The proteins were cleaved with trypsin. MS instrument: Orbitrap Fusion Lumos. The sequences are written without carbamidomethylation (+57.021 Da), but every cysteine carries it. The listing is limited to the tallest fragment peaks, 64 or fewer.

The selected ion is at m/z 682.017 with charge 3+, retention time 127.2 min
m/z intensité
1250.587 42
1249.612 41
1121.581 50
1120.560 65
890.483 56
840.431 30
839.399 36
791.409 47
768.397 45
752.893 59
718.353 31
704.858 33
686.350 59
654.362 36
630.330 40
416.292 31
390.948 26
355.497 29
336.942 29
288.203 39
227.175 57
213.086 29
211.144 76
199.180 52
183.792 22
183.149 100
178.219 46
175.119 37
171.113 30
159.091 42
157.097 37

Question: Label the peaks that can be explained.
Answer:
175.119  y1
288.203  y2
416.292  y3
791.409  y6
890.483  y7
1120.560  y9
1249.612  y10
718.353  y11 2+
839.399  y13 2+
157.097  b2
768.397  internal PLLEWE
159.091  immonium W

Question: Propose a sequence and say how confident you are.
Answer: GVPLLEWETEVEMDKLR
Reliability: very high